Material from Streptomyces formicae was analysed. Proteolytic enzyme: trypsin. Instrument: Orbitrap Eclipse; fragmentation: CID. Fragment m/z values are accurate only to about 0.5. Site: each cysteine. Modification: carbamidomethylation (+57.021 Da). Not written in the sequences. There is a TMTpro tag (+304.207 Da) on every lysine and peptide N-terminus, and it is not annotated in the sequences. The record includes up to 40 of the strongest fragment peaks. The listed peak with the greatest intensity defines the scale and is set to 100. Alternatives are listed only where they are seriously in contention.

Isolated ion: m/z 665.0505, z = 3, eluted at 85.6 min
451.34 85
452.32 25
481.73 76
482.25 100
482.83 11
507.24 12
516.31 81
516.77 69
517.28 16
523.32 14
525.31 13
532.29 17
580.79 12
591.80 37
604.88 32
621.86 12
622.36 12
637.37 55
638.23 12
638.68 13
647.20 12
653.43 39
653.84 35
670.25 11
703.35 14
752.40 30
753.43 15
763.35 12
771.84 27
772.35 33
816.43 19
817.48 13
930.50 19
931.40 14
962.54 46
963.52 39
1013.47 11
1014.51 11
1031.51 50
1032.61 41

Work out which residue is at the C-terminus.
Lysine, symbol K.

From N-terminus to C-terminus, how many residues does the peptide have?
A total of 12 residues.

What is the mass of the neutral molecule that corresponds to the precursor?
With 1.00728 as the proton mass, (m/z − 1.00728) × 3 = 1992.130 Da.

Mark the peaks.
y1 451.34 | y2 637.37 | y3 752.40 | y5 962.54 | y5^2+ 481.73 | y6^2+ 532.29 | b4 703.35 | b6 930.50 | b7 1031.51 | b7^2+ 516.31 | b9^2+ 621.86 | b11^2+ 772.35 | y6-H2O^2+ 523.32 | b7-NH3 1014.51 | b7-H2O^2+ 507.24 | b5 or y11^2+ 816.43 | y1 isotope 452.32 | y2 isotope 638.23 | y3 isotope 753.43 | b6 isotope 931.40 | b7 isotope 1032.61

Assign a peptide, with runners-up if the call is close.
GNLNLNTPLDWK (prob. 0.99)

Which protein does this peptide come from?
Chitosanase (KY5_6563c, A0A291QIP2), residues 263 to 274.

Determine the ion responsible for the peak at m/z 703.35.
The signal at m/z 703.35 is annotated b4: the first 4 residues (GNLN), charge 1+.

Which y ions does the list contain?
y1, y2, y3, y5 and y6.

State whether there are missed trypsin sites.
The peptide contains none.